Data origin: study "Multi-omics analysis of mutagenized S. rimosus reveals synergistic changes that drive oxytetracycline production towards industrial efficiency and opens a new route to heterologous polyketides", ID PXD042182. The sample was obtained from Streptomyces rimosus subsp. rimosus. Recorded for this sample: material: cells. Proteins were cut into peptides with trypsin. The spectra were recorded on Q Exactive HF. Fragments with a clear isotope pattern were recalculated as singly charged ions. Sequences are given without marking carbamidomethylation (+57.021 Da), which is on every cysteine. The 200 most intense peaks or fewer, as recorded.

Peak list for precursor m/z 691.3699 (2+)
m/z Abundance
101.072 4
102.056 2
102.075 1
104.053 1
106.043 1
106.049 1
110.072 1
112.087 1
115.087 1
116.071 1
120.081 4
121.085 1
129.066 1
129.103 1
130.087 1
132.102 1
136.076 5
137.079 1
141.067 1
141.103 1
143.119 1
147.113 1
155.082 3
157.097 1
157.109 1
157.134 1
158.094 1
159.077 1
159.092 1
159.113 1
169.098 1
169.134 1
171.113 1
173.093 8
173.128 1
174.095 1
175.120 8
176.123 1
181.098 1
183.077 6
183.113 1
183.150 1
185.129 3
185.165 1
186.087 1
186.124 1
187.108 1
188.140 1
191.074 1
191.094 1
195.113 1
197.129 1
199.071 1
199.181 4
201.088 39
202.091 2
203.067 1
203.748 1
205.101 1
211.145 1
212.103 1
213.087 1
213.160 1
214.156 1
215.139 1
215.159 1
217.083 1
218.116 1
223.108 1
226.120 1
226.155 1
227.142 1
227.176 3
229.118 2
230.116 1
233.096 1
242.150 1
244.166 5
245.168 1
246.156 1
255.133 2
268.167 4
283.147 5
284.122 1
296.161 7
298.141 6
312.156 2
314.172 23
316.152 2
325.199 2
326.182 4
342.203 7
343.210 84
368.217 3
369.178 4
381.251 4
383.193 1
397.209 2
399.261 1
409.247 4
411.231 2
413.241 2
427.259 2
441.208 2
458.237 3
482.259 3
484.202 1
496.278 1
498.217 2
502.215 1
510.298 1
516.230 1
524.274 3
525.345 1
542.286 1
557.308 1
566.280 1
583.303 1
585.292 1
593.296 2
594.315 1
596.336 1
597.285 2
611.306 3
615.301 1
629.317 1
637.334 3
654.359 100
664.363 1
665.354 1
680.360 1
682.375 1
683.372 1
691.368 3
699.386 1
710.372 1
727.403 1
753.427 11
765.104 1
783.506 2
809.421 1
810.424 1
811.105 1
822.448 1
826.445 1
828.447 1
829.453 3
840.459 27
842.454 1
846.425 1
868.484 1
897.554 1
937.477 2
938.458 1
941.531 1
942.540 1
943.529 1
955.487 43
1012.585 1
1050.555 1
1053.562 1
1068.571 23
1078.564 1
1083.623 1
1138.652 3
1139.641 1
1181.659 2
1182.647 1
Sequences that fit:
#1 EALLDSVPVDPAR (confidence 99%)
Calculated monoisotopic mass: 1380.7249 Da
Precursor mass error: +0.3 ppm
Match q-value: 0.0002
Protein: 6-phosphogluconolactonase (pgl2, A0ABY3Z8P6)
Observed mass: 1380.725 Da
Order taken from the database: E1-A2
Fragment annotation: 102.056 (a1) | 112.087 (imm. R-NH3) | 141.103 (int PA-CO) | 157.109 (y1-H2O) | 157.134 (int AL-CO) | 158.094 (y1-NH3) | 159.113 (int SV-CO) | 169.098 (int PA) | 169.134 (int VP-CO) | 173.093 (a2) | 174.095 (a2 isotope) | 175.120 (y1) | 176.123 (y1 isotope) | 183.077 (b2-H2O) | 185.129 (int AL) | 187.108 (int SV) | 197.129 (int VP) | 199.181 (int LL-CO) | 201.088 (b2) | 202.091 (b2 isotope) | 203.067 (int DS) | 213.087 (int DP) | 227.176 (int LL) | 229.118 (int LD) | 246.156 (y2) | 296.161 (b3-H2O) | 298.141 (int LDS-H2O) | 312.156 (int PVD) | 314.172 (b3) | 316.152 (int LDS) | 325.199 (y3-H2O) | 326.182 (y3-NH3) | 342.203 (int LLD) | 343.210 (y3) | 383.193 (int VDPA) | 399.261 (a4) | 409.247 (b4-H2O) | 413.241 (int ALLD) | 427.259 (b4) | 441.208 (y4-NH3) | 458.237 (y4) | 524.274 (b5-H2O) | 542.286 (b5) | 557.308 (y5) | 611.306 (b6-H2O) | 629.317 (b6) | 637.334 (y6-NH3) | 654.359 (y6) | 691.368 (p(2+)) | 710.372 (b7-H2O) | 753.427 (y7) | 822.448 (y8-H2O) | 840.459 (y8) | 937.477 (y9-H2O) | 938.458 (y9-NH3) | 955.487 (y9) | 1050.555 (y10-H2O) | 1068.571 (y10) | 1181.659 (y11)